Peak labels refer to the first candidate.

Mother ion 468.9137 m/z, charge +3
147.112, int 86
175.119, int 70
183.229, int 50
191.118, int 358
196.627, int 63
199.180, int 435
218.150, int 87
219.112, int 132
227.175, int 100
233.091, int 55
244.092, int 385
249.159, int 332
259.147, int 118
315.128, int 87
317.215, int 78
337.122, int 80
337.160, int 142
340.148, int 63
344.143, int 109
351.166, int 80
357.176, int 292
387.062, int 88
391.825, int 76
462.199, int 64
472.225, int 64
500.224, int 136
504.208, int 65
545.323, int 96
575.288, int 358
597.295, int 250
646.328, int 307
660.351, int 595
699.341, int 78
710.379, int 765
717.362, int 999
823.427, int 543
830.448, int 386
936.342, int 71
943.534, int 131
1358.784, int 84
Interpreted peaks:
147.112 y1
218.150 y2
646.328 y6
717.362 y7
943.534 y9
219.112 b2
462.199 b4
575.288 b5
830.448 b8
191.118 a2
315.128 int. ADQ
337.160 int. AAGH
357.176 int. DQL
ID: FADQLIAAGHYAK
Match confidence: 0.99
Modified residues: none
Theoretical neutral mass: 1403.7197 Da
Mass error: -0.3 ppm
Share of listed intensity explained: 41%
Backbone bonds with an ion: 8 of 12
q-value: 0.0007
From protein: Spectrin alpha chain, non-erythrocytic 1 (SPTAN1, Q13813)
Residues: 1507-1519
Organism: Homo sapiens
Observed mass: 1403.719 Da
Cleavage: one end was not made by the enzyme
Stretches of unproven order: F1-A2, D3-Q4, G9-Y11

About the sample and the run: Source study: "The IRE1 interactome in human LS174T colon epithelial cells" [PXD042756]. The sample is from Homo sapiens. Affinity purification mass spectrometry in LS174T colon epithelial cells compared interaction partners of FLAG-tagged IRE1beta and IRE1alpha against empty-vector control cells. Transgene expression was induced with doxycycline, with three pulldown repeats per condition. Experimental condition: strain: LS174T; material: colon epithelial cell line. Digestion was done with trypsin. Instrument of acquisition: Q Exactive. The peak lists were processed by MaxQuant, which moves fragments of known charge to their 1+ m/z.